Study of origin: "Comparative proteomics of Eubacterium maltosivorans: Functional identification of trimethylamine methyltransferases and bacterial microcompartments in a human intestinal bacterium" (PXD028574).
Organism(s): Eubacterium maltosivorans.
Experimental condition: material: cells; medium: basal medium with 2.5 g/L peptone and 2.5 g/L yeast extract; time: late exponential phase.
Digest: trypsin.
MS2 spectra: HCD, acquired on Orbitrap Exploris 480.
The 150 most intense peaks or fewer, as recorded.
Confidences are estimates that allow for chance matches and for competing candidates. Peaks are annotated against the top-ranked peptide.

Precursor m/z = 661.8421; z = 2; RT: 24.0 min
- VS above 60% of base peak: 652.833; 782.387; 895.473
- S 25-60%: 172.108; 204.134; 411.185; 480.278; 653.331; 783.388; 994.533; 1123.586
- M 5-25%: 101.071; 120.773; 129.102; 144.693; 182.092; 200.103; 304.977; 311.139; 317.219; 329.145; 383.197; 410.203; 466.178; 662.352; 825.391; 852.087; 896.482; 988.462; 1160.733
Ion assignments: y2 +GK 204.134, y3 +L 317.219, y4 +Y 480.278, y6 +C[Propionamide]Q 782.387, y7 +I 895.473, y8 +V 994.533, y9 +E 1123.586, b2 +QA 200.103, b3 +E 329.145, y1-H2O 129.102, b2-H2O 182.092, b3-H2O 311.139, b4-H2O 410.203, b4-NH3 411.185, b7-H2O 825.391, b8-H2O 988.462, a1 101.071, a2 172.108, p-H2O²⁺ 652.833, int. C[Propionamide]QY 466.178, p-H2O²⁺ iso1 653.331, y6 iso1 783.388, y7 iso1 896.482
Peptide: QAEVIC[Propionamide]QYLGK
Match confidence: medium
Precursor neutral mass: 1321.670 Da